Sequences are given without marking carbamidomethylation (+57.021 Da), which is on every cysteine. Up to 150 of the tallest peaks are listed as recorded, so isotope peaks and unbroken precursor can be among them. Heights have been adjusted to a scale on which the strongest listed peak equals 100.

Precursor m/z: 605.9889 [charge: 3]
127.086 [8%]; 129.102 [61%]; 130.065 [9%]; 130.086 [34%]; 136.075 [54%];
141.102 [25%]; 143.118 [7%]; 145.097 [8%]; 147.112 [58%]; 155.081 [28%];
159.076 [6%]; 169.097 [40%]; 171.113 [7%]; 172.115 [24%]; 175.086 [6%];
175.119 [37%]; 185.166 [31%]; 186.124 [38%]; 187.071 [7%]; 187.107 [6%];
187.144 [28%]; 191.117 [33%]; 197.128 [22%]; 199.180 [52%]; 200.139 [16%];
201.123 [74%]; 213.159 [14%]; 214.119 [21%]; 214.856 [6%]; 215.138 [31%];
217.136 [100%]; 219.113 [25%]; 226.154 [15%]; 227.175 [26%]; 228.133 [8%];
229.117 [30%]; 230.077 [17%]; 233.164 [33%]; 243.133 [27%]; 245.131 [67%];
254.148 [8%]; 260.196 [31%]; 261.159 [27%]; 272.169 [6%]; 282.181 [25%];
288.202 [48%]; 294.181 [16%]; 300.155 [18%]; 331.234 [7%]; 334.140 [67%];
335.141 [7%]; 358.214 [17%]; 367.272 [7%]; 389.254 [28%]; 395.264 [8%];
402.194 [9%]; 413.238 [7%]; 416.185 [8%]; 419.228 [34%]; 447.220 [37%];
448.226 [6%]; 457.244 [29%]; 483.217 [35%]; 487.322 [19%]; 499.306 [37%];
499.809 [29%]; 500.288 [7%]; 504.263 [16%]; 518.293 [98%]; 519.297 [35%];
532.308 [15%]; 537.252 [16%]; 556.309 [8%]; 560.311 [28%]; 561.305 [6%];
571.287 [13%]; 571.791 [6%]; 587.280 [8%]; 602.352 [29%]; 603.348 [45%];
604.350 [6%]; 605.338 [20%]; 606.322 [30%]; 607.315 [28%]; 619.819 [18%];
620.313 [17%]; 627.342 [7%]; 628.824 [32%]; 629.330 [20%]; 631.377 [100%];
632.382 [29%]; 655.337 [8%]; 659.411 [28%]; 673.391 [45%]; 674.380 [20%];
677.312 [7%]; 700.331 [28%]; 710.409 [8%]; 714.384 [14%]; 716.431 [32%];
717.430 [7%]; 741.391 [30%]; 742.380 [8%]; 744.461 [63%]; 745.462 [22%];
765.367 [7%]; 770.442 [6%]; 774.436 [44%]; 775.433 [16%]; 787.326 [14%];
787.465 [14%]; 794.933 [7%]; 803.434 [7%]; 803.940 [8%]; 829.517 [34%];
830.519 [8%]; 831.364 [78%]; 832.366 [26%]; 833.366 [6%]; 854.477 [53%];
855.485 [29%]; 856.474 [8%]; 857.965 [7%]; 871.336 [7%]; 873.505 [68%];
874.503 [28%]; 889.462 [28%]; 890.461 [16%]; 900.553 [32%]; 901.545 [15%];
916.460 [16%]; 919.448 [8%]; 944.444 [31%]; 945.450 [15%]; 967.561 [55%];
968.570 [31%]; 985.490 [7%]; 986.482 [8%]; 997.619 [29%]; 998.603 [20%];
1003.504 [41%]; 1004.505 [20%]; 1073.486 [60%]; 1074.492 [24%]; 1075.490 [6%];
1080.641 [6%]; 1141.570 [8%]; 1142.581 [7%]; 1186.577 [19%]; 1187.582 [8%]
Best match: FADILPGVNDTADNLLK, almost certain
PTMs: none; Elemental formula: C81H130N20O27; Monoisotopic mass: 1814.9414 Da; Precursor mass error: +1.9 ppm; Matched intensity: 25%; Bond coverage: 14 of 16; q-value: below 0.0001; Protein: inositol-3-phosphate synthase (100120488, A0A7M7G4S9); Location: 236-252; Organism: Nasonia vitripennis; Residues whose order the peaks leave open: F1-A2, P6-G7
Peaks accounted for:
y1	147.112
y2	260.196
y3++	187.144
y4	487.322
y5	602.352
y6	673.391
y7	774.436
y8	889.462
y9	1003.504
y12++	628.824
b2	219.113
b3	334.140
b4	447.220
b5	560.311
b7	714.384
y1-H2O	129.102
y1-NH3	130.086
y9-H2O	985.490
y9-NH3	986.482
y11-H2O	1141.570
y11-H2O++	571.287
y12-H2O++	619.819
y12-NH3++	620.313
a2	191.117
a4	419.228
PGV internal	254.148
ADI internal	300.155
ADIL internal	413.238
PGVND internal	483.217
b3 M+1	335.141
b4 M+1	448.226
y11-H2O++ M+1	571.791
y12++ M+1	629.330
y7 M+1	775.433
y8 M+1	890.461
y9 M+1	1004.505
y11-H2O M+1	1142.581
Further peaks fit a co-eluting peptide: MLLLNAVYFK (2+, m/z 606.35): b2 245.131, y2 294.181, b3 358.214, y3 457.244, y4 556.309, y6 741.391, y7 854.477, y8 967.561, y9 1080.641

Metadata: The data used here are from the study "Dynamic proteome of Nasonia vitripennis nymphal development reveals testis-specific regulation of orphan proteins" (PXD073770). Species sampled: Nasonia vitripennis. Digestion protease: trypsin. The peptides were measured on Q Exactive HF.